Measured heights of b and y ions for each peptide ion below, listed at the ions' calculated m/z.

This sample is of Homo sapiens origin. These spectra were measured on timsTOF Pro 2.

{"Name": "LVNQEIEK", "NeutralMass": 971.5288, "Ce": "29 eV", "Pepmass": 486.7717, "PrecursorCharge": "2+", "masses": [760.384, 859.452, 389.239, 584.304, 276.155, 213.160, 518.282, 455.261, 646.341, 697.388, 826.430], "heights": [100, 26, 19, 17, 16, 14, 13, 12, 11, 8, 8], "ann": ["y6", "y7", "y3", "b5", "y2", "b2", "y4", "b4", "y5", "b6", "b7"]}

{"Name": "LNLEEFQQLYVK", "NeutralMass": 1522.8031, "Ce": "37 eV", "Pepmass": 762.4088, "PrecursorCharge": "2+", "masses": [778.446, 409.245, 925.514, 1054.557, 599.304, 470.261, 341.218, 746.372, 246.181, 1002.489, 1183.599, 522.329, 228.134, 1115.573, 1296.683, 1410.726, 1377.705, 1278.636, 874.430, 650.387], "heights": [100, 73, 61, 61, 51, 48, 43, 43, 39, 39, 34, 33, 31, 31, 27, 14, 12, 11, 10, 7], "ann": ["y6", "y3", "y7", "y8", "b5", "b4", "b3", "b6", "y2", "b8", "y9", "y4", "b2", "b9", "y10", "y11", "b11", "b10", "b7", "y5"]}

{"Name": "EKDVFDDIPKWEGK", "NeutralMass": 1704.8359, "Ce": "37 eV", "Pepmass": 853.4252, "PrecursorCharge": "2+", "masses": [472.240, 373.172, 1502.716, 962.447, 647.351, 744.404, 519.256, 972.515, 1234.610, 1087.542, 1059.499, 734.336, 1448.706, 1187.594, 849.362, 857.488], "heights": [100, 87, 61, 56, 52, 52, 51, 48, 47, 46, 45, 44, 40, 37, 35, 28], "ann": ["b4", "b3", "b12", "b8", "y5", "y6", "y4", "y8", "y10", "y9", "b9", "b6", "y12", "b10", "b7", "y7"]}

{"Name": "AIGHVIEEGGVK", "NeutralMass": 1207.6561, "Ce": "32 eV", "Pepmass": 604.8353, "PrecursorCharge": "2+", "masses": [731.393, 830.462, 478.277, 1024.542, 379.209, 360.224, 967.521, 963.489, 618.309, 242.150, 489.267, 591.361, 906.468, 1062.558, 303.203, 849.446, 720.404, 246.181, 1137.626], "heights": [100, 76, 35, 31, 26, 18, 17, 16, 14, 13, 12, 11, 10, 9, 8, 8, 8, 6, 5], "ann": ["y7", "y8", "b5", "y10", "b4", "y4", "y9", "b10", "y6", "b3", "y5", "b6", "b9", "b11", "y3", "b8", "b7", "y2", "y11"]}

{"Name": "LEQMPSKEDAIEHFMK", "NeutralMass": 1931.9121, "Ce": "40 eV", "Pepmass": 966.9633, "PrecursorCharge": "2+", "masses": [562.281, 371.193, 804.407, 943.455, 425.222, 1119.514, 1655.773], "heights": [100, 96, 89, 72, 69, 44, 19], "ann": ["y4", "b3", "y6", "b8", "y3", "y9", "b14"]}

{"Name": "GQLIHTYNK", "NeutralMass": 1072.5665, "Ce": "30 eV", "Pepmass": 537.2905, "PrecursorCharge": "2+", "masses": [549.314, 775.410, 299.171, 927.468, 525.267, 813.425, 888.494, 650.362, 662.326], "heights": [100, 94, 93, 81, 74, 72, 69, 21, 17], "ann": ["b5", "y6", "b3", "b8", "y4", "b7", "y7", "b6", "y5"]}

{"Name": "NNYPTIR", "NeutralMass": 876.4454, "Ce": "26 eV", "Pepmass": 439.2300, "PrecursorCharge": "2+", "masses": [486.303, 763.410, 649.367, 392.156, 229.093, 389.251], "heights": [100, 54, 48, 37, 36, 32], "ann": ["y4", "y6", "y5", "b3", "b2", "y3"]}

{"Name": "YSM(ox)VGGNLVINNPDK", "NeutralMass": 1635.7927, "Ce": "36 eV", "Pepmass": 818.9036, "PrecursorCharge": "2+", "masses": [700.362, 359.193, 497.206, 838.376, 1140.601, 398.138, 587.278, 1239.669, 611.249, 1026.558, 1164.572, 725.292, 1083.579, 473.235, 799.431, 937.445, 912.515, 1278.615], "heights": [100, 56, 50, 43, 35, 33, 27, 25, 24, 24, 20, 20, 17, 14, 8, 8, 7, 7], "ann": ["y6", "y3", "b4", "b8", "y11", "b3", "y5", "y12", "b6", "y9", "b11", "b7", "y10", "y4", "y7", "b9", "y8", "b12"]}

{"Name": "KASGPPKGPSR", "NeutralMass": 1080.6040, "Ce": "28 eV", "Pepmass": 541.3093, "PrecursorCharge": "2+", "masses": [882.479, 666.393, 738.426, 416.225, 641.373, 795.447, 953.516, 907.500], "heights": [100, 57, 50, 48, 43, 39, 22, 11], "ann": ["y9", "b7", "y7", "y4", "y6", "y8", "y10", "b10"]}